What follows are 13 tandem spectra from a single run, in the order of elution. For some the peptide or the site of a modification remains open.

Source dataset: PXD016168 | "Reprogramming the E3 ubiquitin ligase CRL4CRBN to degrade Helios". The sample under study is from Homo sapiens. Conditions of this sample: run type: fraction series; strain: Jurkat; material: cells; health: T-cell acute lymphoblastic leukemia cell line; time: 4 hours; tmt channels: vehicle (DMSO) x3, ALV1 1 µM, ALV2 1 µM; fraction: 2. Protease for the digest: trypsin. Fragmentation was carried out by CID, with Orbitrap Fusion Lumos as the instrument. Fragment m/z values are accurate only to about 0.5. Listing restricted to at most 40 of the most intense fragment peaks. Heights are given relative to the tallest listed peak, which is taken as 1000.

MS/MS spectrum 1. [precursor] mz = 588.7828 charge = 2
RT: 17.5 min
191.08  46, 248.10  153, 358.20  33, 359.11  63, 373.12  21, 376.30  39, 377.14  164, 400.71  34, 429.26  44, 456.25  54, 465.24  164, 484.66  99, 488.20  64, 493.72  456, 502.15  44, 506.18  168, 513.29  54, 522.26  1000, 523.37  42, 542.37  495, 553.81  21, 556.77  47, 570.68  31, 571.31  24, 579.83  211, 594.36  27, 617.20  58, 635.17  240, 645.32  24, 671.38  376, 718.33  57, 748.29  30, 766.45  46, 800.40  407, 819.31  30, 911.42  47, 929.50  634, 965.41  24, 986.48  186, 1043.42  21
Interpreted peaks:
| m/z | ion |
|---|---|
| 191.08 | y2 |
| 248.10 | y3 |
| 358.20 | b1 |
| 359.11 | y4-H2O |
| 377.14 | y4 |
| 429.26 | b2 |
| 488.20 | y5-H2O |
| 506.18 | y5 |
| 542.37 | b3 |
| 579.83 | parent-H2O(2+) |
| 617.20 | y6-H2O |
| 635.17 | y6 |
| 671.38 | b4 |
| 748.29 | y7 |
| 800.40 | b5 |
| 819.31 | y8 |
| 911.42 | b6-H2O |
| 929.50 | b6 |
| 986.48 | b7 |
| 1043.42 | b8 |
Sequences that fit:
1. [TMT6plex]-QAIEEEGGD, 0.99
Error: +0.1 ppm
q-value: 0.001
Precursor neutral mass: 1175.551 Da

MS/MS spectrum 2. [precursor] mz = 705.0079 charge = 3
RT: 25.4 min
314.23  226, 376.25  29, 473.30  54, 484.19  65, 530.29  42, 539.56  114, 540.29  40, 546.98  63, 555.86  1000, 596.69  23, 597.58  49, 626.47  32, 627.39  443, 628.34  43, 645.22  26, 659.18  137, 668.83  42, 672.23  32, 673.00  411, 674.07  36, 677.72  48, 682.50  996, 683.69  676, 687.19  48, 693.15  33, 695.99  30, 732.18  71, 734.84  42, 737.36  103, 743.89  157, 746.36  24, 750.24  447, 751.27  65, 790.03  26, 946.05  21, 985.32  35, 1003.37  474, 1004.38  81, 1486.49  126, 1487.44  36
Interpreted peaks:
| m/z | ion |
|---|---|
| 314.23 | y4(2+) |
| 376.25 | y1 |
| 473.30 | y2 |
| 530.29 | y3 |
| 555.86 | y10(2+) |
| 627.39 | y4 |
| 628.34 | y4 13C |
| 682.50 | y13(2+) |
| 732.18 | b7-H2O |
| 734.84 | b16-H2O(2+) |
| 737.36 | y15-H2O(2+) or y6-H2O |
| 743.89 | b16(2+) |
| 746.36 | y15(2+) |
| 750.24 | b7 |
| 751.27 | b7 13C |
| 790.03 | y16(2+) |
| 985.32 | b10-H2O |
| 1003.37 | b10 |
| 1004.38 | b10 13C |
| 1486.49 | b16 |
| 1487.44 | b16 13C |
Sequences that fit:
1. M[Oxidation]EEESGAPGVPSGNGAPGPK[TMT6plex], 0.90
Error: +1.1 ppm
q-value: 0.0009
Precursor neutral mass: 2112.002 Da

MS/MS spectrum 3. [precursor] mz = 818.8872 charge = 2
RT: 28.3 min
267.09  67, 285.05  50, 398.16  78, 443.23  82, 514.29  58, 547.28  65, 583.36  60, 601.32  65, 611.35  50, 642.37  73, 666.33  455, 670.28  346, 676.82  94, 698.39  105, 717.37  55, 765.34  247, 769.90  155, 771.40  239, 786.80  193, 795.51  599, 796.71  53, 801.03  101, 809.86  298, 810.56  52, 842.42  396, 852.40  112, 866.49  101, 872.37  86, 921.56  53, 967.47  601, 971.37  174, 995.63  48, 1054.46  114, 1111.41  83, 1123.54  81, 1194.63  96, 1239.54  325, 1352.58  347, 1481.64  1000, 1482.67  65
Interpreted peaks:
| m/z | ion |
|---|---|
| 267.09 | y2-H2O |
| 285.05 | y2 |
| 398.16 | y3 |
| 583.36 | y5 |
| 666.33 | b4 |
| 670.28 | y6 |
| 765.34 | b5 |
| 809.86 | parent-H2O(2+) |
| 810.56 | parent-NH3(2+) |
| 852.40 | b6 |
| 872.37 | y8 |
| 967.47 | b7 |
| 971.37 | y9 |
| 1054.46 | b8 |
| 1111.41 | b9 |
| 1239.54 | b10 |
| 1352.58 | b11 |
| 1481.64 | b12 |
| 1482.67 | b12 13C |
Sequences that fit:
1. [TMT6plex]-ASYDVSDSGQLEH, 0.99
Error: +1.2 ppm
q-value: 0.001
Precursor neutral mass: 1635.760 Da

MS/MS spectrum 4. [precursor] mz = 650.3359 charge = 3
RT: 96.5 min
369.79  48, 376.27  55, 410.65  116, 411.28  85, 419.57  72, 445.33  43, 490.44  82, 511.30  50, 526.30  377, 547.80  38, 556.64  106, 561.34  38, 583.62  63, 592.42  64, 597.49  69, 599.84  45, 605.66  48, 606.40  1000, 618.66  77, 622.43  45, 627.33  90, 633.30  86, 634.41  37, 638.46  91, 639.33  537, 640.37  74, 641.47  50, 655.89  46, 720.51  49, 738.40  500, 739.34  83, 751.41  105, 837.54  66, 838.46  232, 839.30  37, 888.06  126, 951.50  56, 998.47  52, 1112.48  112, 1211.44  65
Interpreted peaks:
| m/z | ion |
|---|---|
| 369.79 | y6(2+) |
| 411.28 | y3 |
| 490.44 | b2 |
| 526.30 | y4 |
| 556.64 | y9(2+) or b7(2+) |
| 597.49 | b8-H2O(2+) |
| 599.84 | y10(2+) |
| 606.40 | b8(2+) |
| 633.30 | b3-NH3 |
| 634.41 | b3-NH3 13C |
| 639.33 | y5 |
| 640.37 | y5 13C |
| 655.89 | b9(2+) |
| 720.51 | y6-H2O |
| 738.40 | y6 |
| 739.34 | y6 13C |
| 751.41 | b4 |
| 837.54 | y7 |
| 838.46 | b5 or b12(2+) |
| 888.06 | b13(2+) |
| 951.50 | y8 |
| 998.47 | b6 |
| 1112.48 | b7 |
| 1211.44 | b8 |
Sequences that fit:
1. [TMT6plex]-LFC[Carbamidomethyl]TSC[Carbamidomethyl]NVVLN[Deamidated]HVR, 0.98
Error: -0.2 ppm
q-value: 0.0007
Precursor neutral mass: 1947.986 Da

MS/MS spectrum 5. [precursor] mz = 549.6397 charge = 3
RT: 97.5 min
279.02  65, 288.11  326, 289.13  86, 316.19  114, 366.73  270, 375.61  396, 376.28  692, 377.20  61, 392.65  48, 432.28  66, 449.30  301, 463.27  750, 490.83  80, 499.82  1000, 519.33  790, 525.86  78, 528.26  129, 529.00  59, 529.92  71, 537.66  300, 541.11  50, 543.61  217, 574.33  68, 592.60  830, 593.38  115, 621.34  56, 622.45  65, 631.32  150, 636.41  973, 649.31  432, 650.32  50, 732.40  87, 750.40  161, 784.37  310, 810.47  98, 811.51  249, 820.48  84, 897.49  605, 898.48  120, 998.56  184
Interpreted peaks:
| m/z | ion |
|---|---|
| 366.73 | y5-H2O(2+) |
| 375.61 | y5(2+) |
| 376.28 | y1 |
| 377.20 | y1 13C |
| 392.65 | b4(2+) |
| 432.28 | y6(2+) |
| 449.30 | b5(2+) |
| 463.27 | y2 |
| 490.83 | b6-H2O(2+) |
| 499.82 | b6(2+) |
| 519.33 | b7-H2O(2+) |
| 528.26 | b7(2+) |
| 543.61 | parent-H2O(3+) |
| 574.33 | y3-H2O |
| 592.60 | b8(2+) |
| 621.34 | b3 |
| 631.32 | y4-H2O |
| 636.41 | b9(2+) |
| 649.31 | y4 |
| 650.32 | y4 13C |
| 732.40 | y5-H2O |
| 750.40 | y5 |
| 784.37 | b4 |
| 897.49 | b5 |
| 898.48 | b5 13C |
| 998.56 | b6 |
Sequences that fit:
1. [TMT6plex]-S[Formyl]IYYITGESK[TMT6plex], 0.85
Error: +0.2 ppm
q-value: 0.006
Precursor neutral mass: 1645.897 Da

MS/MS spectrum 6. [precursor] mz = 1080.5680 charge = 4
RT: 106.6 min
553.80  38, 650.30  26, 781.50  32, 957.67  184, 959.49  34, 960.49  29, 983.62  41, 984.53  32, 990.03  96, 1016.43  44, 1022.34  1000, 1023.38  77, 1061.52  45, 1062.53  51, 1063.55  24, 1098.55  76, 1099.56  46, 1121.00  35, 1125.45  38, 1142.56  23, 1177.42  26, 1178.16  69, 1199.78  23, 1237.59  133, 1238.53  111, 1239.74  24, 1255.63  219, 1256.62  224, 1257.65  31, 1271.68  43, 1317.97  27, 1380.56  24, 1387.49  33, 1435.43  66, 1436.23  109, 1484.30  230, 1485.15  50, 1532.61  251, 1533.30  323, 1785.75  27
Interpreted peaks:
| m/z | ion |
|---|---|
| 957.67 | y28(3+) |
| 959.49 | y9 |
| 1022.34 | y30(3+) |
| 1125.45 | b9-NH3 |
| 1142.56 | b9 |
| 1255.63 | b10 |
| 1435.43 | y28(2+) |
| 1532.61 | y30(2+) |
Sequences that fit:
1. [TMT6plex]-GQTSYSTTSLPPPPPSHPASQPPLPASHPSQPPVPSLPPR selected as M+1, 0.55
Precursor neutral mass: 4318.243 Da (M+1 peak)

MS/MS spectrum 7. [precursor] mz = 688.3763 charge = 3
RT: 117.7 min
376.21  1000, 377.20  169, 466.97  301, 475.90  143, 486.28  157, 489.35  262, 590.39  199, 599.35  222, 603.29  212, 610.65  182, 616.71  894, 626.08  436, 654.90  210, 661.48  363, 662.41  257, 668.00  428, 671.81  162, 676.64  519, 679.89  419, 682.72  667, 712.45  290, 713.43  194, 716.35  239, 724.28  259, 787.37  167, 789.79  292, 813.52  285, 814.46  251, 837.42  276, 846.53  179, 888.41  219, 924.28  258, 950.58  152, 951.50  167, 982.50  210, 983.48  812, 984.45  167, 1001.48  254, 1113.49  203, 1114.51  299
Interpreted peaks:
| m/z | ion |
|---|---|
| 475.90 | y8(2+) |
| 486.28 | y4 |
| 599.35 | y5 |
| 616.71 | b14(3+) or b9-H2O(2+) |
| 626.08 | b9(2+) |
| 676.64 | b10(2+) |
| 682.72 | parent-H2O(3+) |
| 712.45 | y6 |
| 789.79 | b12(2+) |
| 813.52 | y7 |
| 837.42 | b6 |
| 924.28 | b14(2+) |
| 950.58 | y8 |
| 1113.49 | b8 |
Sequences that fit:
1. [TMT6plex]-GSYTAQFEHTILLRPT, 0.99
Error: +1.0 ppm
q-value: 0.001
Precursor neutral mass: 2062.107 Da

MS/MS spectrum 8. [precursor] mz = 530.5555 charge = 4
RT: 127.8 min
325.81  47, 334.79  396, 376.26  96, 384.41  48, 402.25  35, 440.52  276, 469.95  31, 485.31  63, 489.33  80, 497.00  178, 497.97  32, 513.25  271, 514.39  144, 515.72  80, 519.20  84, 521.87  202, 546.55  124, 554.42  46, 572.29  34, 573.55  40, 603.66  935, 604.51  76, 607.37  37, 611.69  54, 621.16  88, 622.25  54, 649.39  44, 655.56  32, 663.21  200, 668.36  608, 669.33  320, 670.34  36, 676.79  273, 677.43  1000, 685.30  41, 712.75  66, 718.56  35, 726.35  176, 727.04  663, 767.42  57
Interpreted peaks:
| m/z | ion |
|---|---|
| 402.25 | y3 |
| 440.52 | b6(2+) |
| 497.00 | b7(2+) |
| 513.25 | y4-H2O |
| 546.55 | b8(2+) |
| 603.66 | b9(2+) |
| 621.16 | y10(2+) |
| 668.36 | y5 |
| 669.33 | y5 13C |
| 676.79 | b10(2+) |
| 726.35 | b11(2+) |
| 727.04 | y12(2+) |
| 767.42 | y6 |
Sequences that fit:
1. [TMT6plex]-APIRPDIVNFVHT[Formyl]NLR, 0.85
Error: +1.3 ppm
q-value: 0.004
Precursor neutral mass: 2118.193 Da

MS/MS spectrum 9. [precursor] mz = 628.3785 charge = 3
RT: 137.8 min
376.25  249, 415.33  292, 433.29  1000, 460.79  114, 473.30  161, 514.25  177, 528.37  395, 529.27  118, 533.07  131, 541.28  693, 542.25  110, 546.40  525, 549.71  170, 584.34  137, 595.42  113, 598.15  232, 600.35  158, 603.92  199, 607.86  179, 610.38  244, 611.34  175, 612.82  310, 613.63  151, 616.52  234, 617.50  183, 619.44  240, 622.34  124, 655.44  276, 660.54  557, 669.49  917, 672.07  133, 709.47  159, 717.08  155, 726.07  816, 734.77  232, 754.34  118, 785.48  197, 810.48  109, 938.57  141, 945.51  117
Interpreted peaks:
| m/z | ion |
|---|---|
| 376.25 | y1 |
| 433.29 | y2 |
| 460.79 | b7-H2O(2+) |
| 473.30 | y7(2+) |
| 528.37 | y3-H2O |
| 529.27 | y3-H2O 13C |
| 541.28 | b3 |
| 542.25 | b3 13C |
| 546.40 | y3 |
| 549.71 | b8(2+) |
| 603.92 | b10-H2O(2+) |
| 612.82 | b10(2+) |
| 622.34 | parent-H2O(3+) |
| 660.54 | b11-H2O(2+) |
| 669.49 | b11(2+) |
| 672.07 | y11(2+) |
| 709.47 | b5 |
| 717.08 | b12-H2O(2+) |
| 726.07 | b12(2+) |
| 754.34 | b13(2+) |
| 785.48 | y6 |
| 810.48 | b6 |
| 938.57 | b7 |
| 945.51 | y7 |
Sequences that fit:
1. [TMT6plex]-LVVPATQC[Carbamidomethyl]GS[Dehydrated]LIGK[TMT6plex], 0.85
Error: +1.1 ppm
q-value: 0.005
Precursor neutral mass: 1882.114 Da

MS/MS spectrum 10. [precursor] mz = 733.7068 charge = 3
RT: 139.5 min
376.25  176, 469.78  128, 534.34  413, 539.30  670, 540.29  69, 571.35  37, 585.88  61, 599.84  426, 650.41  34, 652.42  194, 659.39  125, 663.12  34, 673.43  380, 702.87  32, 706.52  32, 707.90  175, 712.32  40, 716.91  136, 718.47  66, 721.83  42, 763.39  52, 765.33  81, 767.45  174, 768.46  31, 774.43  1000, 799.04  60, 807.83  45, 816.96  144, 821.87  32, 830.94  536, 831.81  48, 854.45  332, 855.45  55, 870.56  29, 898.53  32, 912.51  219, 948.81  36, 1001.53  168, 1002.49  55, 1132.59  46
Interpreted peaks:
| m/z | ion |
|---|---|
| 376.25 | y1 |
| 469.78 | b6(2+) |
| 534.34 | b7(2+) |
| 539.30 | y2 |
| 540.29 | y2 13C |
| 571.35 | b3 |
| 599.84 | b8(2+) |
| 652.42 | y3 |
| 673.43 | b9(2+) |
| 707.90 | b10-H2O(2+) |
| 716.91 | b10(2+) |
| 765.33 | b11-H2O(2+) |
| 767.45 | y4 |
| 768.46 | y4 13C |
| 774.43 | b11(2+) |
| 821.87 | b12-H2O(2+) |
| 830.94 | b12(2+) |
| 854.45 | y5 |
| 855.45 | y5 13C |
| 912.51 | b13(2+) |
| 1001.53 | y6 |
| 1002.49 | y6 13C |
| 1132.59 | y7 |
Sequences that fit:
1. [TMT6plex]-DLIS[Formyl]HDEMFSDIYK[TMT6plex], 0.80
Precursor neutral mass: 2198.099 Da

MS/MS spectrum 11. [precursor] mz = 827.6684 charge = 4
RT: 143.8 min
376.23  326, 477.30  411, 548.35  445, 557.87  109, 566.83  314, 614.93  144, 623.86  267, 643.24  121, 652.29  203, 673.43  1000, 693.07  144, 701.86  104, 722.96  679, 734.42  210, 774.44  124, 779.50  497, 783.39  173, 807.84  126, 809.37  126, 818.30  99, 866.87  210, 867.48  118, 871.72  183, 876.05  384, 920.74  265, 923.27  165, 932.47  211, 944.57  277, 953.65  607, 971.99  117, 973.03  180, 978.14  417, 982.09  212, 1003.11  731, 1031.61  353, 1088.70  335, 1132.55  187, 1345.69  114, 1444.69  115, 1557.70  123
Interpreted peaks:
| m/z | ion |
|---|---|
| 376.23 | y1 |
| 477.30 | y2 |
| 548.35 | y3 |
| 566.83 | y9(2+) or b8(2+) |
| 623.86 | y10(2+) or b9(2+) |
| 652.29 | y11(2+) |
| 673.43 | b10(2+) |
| 701.86 | y12(2+) |
| 722.96 | b11(2+) |
| 734.42 | y5 |
| 774.44 | y13-H2O(2+) |
| 779.50 | b12(2+) |
| 783.39 | y13(2+) |
| 807.84 | b13(2+) |
| 818.30 | b5 |
| 866.87 | y15-H2O(2+) |
| 876.05 | y15(2+) |
| 932.47 | y16(2+) |
| 944.57 | b15-H2O(2+) |
| 953.65 | b15(2+) |
| 973.03 | y17-H2O(2+) |
| 982.09 | y17(2+) |
| 1003.11 | b16(2+) |
| 1031.61 | y18(2+) or b17(2+) |
| 1088.70 | y19(2+) or b18(2+) |
| 1132.55 | y9 or b8 |
| 1345.69 | b10 |
| 1444.69 | b11 |
| 1557.70 | b12 |
Sequences that fit:
1. [TMT6plex]-C[Carbamidomethyl]ISEVQAN[Deamidated]NVVLGQYVGNPDGEGEATK[TMT6plex], 0.45
2. [TMT6plex]-C[Carbamidomethyl]ISEVQANN[Deamidated]VVLGQYVGNPDGEGEATK[TMT6plex], 0.40
3. [TMT6plex]-C[Carbamidomethyl]ISEVQ[Deamidated]ANNVVLGQYVGNPDGEGEATK[TMT6plex], 0.10
Precursor neutral mass: 3306.644 Da

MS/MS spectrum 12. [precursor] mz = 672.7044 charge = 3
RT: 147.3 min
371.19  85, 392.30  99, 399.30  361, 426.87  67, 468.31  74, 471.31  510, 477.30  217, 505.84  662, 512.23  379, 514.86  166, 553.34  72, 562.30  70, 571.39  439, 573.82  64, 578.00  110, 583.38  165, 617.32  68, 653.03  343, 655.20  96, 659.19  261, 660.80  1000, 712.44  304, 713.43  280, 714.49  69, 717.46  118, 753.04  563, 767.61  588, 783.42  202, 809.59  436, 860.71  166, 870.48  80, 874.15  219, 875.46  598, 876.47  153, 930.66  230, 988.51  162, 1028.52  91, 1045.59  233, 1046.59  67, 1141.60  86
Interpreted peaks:
| m/z | ion |
|---|---|
| 392.30 | b7(2+) |
| 399.30 | y3 |
| 471.31 | b3 |
| 477.30 | b9-H2O(2+) |
| 505.84 | b10-H2O(2+) |
| 512.23 | y4 |
| 562.30 | b11-H2O(2+) |
| 571.39 | b11(2+) |
| 573.82 | y10(2+) |
| 583.38 | y5 |
| 617.32 | y11(2+) |
| 653.03 | y12(2+) or b12(2+) |
| 712.44 | y6 or b6 |
| 717.46 | b13(2+) |
| 753.04 | b14(2+) |
| 783.42 | b7 |
| 809.59 | b15(2+) |
| 870.48 | b8 |
| 875.46 | y7 |
| 876.47 | y7 13C |
| 988.51 | y8 |
| 1028.52 | b10 |
| 1045.59 | y9 |
| 1046.59 | y9 13C |
| 1141.60 | b11 |
Sequences that fit:
1. [TMT6plex]-AAVPSGASTGIYEALE[Dehydrated]LR, 0.60
Precursor neutral mass: 2015.091 Da

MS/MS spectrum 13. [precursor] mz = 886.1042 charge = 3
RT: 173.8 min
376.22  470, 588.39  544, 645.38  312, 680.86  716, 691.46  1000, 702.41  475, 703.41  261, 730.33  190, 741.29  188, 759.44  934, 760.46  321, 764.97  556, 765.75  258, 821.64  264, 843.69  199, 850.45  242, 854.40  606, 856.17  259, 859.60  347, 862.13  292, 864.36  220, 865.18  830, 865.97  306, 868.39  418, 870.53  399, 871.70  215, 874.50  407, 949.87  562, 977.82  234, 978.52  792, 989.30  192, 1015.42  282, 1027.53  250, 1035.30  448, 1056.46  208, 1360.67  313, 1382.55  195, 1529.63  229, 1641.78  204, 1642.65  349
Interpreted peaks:
| m/z | ion |
|---|---|
| 376.22 | y1 |
| 588.39 | y3 |
| 645.38 | y4 |
| 691.46 | b9(2+) |
| 702.41 | y5 |
| 703.41 | y5 13C |
| 759.44 | y6 |
| 760.46 | y6 13C |
| 764.97 | b10(2+) |
| 821.64 | b11(2+) |
| 949.87 | b13(2+) |
| 977.82 | b14(2+) |
| 1015.42 | y8 |
| 1035.30 | b16(2+) |
| 1641.78 | b11 |
Sequences that fit:
1. [TMT6plex]-IDC[Carbamidomethyl]DN[Deamidated]LEQYFIQQGGGPDK[TMT6plex], 0.65
2. [TMT6plex]-IDC[Carbamidomethyl]DNLEQ[Deamidated]YFIQQGGGPDK[TMT6plex], 0.15
Precursor neutral mass: 2655.291 Da